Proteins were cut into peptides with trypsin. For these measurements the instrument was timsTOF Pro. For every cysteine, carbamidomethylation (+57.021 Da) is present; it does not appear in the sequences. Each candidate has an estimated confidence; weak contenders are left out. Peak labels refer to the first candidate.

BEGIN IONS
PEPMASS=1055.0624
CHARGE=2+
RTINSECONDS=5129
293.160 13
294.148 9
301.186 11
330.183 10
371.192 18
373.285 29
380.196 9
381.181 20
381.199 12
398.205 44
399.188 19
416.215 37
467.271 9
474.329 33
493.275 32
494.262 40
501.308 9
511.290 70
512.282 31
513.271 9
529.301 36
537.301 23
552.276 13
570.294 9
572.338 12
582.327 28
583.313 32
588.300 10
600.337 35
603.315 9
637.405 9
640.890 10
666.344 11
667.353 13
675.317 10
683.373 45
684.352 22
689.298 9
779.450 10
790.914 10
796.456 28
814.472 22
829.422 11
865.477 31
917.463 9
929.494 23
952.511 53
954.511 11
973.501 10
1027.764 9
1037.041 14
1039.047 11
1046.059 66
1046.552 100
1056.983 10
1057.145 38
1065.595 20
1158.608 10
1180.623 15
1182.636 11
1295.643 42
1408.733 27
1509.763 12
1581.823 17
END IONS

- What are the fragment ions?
  301.186 [a3], 373.285 [y3], 398.205 [b4-H2O], 399.188 [b4-NH3], 416.215 [b4], 474.329 [y4], 511.290 [b5-H2O], 529.301 [b5], 572.338 [a6], 582.327 [b6-H2O], 583.313 [b6-NH3], 600.337 [b6], 683.373 [b7-H2O], 684.352 [b7-NH3], 790.914 [y14++], 796.456 [b8-H2O], 814.472 [b8], 865.477 [y7], 929.494 [b9], 952.511 [y8], 1046.059 [precursor-H2O++], 1046.552 [precursor-NH3++], 1065.595 [y9], 1180.623 [y10], 1295.643 [y11], 1408.733 [y12]

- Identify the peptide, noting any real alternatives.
  QSLSIATLDDLSNNYTLLK
Est. probability: 0.99

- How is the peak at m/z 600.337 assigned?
  The identity of the m/z 600.337 peak is b6: the first 6 residues (QSLSIA), charge 1+.

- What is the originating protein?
  HEAT repeat-containing protein 1 (BJG266_LOCUS4316, A0A813RQK7, Adineta steineri), residues 172 to 190 (shared; other genes: 3).

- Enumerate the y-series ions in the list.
  y3, y4, y7, y8, y9, y10, y11, y12 and y14.

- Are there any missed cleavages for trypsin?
  No site was missed.